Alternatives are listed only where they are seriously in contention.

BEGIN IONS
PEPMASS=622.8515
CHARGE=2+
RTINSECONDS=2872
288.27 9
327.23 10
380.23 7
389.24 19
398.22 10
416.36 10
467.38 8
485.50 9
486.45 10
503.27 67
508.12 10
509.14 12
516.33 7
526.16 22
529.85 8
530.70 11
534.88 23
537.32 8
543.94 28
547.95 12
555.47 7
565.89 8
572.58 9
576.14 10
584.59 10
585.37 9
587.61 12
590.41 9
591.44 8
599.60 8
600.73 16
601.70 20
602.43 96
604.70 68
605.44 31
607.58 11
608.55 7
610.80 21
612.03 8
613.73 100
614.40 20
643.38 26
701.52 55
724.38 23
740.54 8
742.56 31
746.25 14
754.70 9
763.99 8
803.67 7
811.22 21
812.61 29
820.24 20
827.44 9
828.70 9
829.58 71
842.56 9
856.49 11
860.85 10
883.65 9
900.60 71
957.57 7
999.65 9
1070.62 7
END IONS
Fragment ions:
ion	m/z
y2	288.27
y3	389.24
y4	503.27
y5	602.43
y6	701.52
y7	829.58
y8	900.60
y9	999.65
y10^2+	543.94
y11^2+	587.61
b5	416.36
b7	643.38
b8	742.56
b9	856.49
b10	957.57
b11	1070.62
b4-H2O	327.23
b5-H2O	398.22
b8-H2O	724.38
a6	516.33
precursor-H2O^2+	613.73
Call: ASSVAQVVNTLR 99%
PTMs: none
Theoretical neutral mass: 1243.6884 Da
Precursor mass error: -0.0 ppm
Explained intensity: 54%
Backbone bonds with an ion: 11 of 11
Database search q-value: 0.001
Observed mass: 1243.688 Da

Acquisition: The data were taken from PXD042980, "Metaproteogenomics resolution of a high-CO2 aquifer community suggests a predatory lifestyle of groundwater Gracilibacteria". Filter protein extraction (SDS, sonication, TCA precipitation), SDS-PAGE with ten gel slices per lane, in-gel trypsin digestion; C18 nanoLC (82 min gradient) on LTQ Orbitrap Elite, CID top 20 DDA. Protease for the digest: trypsin. Data were collected with CID fragmentation on LTQ Orbitrap Elite. Fragment m/z values are accurate only to about 0.5.